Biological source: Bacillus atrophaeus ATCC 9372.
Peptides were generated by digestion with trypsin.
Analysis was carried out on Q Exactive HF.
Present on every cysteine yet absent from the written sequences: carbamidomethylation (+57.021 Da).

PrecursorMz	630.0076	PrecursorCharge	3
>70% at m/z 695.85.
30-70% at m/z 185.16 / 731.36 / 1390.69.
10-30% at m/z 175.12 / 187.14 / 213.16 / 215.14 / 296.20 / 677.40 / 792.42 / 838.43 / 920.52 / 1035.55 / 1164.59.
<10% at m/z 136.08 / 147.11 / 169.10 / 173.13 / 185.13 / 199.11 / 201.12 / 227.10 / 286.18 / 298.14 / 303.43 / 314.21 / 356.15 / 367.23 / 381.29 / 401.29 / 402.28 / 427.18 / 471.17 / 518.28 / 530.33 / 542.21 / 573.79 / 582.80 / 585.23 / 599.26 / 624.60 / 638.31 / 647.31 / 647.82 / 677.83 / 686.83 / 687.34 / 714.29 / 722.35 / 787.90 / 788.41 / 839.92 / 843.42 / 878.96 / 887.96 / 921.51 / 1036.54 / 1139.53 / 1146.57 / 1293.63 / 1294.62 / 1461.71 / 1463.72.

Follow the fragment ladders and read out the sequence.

At charge 3+, a precursor m/z of 630.0076 gives a neutral mass of 1887.001 Da.

The y ladder begins at 19.018 (water plus a proton) and is read from the C-terminus:
y1 175.12: +156.10 = R
y3 401.29: +226.17 = a gap consistent with L/I + L/I
y4 530.33: +129.04 = E
y5 677.40: +147.07 = F
y6 792.42: +115.02 = D
y7 920.52: +128.10 = K
y8 1035.55: +115.03 = D
y9 1164.59: +129.04 = E
y10 1293.63: +129.04 = E
y11 1390.69: +97.06 = P
Gap from the last y ion to MH+: 497.32 = unidentified residues

We read the b series from the N-terminus, starting from a proton (1.007):
b2 213.16: +212.15 = a gap (could be L/I + V, in either order)
b3 314.21: +101.05 = T

Between the cleavages of b 314.21 and y 1390.69, by the precursor mass: 184.12 = a gap (could be A + L/I, in either order)

Result: {212.15}T{184.12}PEEDKDFE{226.17}R, incomplete where a mass is shown.

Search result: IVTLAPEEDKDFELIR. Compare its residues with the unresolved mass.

212.15 = IV (calculated 212.152)
184.12 = LA (calculated 184.121)
226.17 = LI (calculated 226.168)
Calculated mass 1886.999 Da; observed 1887.001 Da.

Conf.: 99%
Peak annotations:
y11 2+: 695.85
a2: 185.16
y12 2+: 731.36
y11: 1390.69
int. TL: 215.14
y14 2+: 838.43
int. TL-CO: 187.14
b2: 213.16
y5: 677.40
y6: 792.42
y9: 1164.59
y7: 920.52
b3-H2O: 296.20
y1: 175.12
y8: 1035.55
int. TLA: 286.18
int. PEED: 471.17
int. PE: 227.10
y10: 1293.63
int. PEE: 356.15
b3: 314.21
y10-H2O 2+: 638.31
y13 2+: 787.90
y12: 1461.71
y15 2+: 887.96
y11-NH3 2+: 687.34
y3: 401.29
y12-H2O 2+: 722.35
int. VT: 201.12
y10 2+ 13C: 647.82
int. PE-CO: 199.11
y9-H2O 2+: 573.79
y11-H2O 2+: 686.83
int. LA: 185.13
y10 2+: 647.31
y8 2+: 518.28
y4: 530.33
y9 2+: 582.80
y15-H2O 2+: 878.96
int. VT-CO: 173.13
y9-H2O: 1146.57
int. AP: 169.10
int. APE: 298.14
int. PEEDKD: 714.29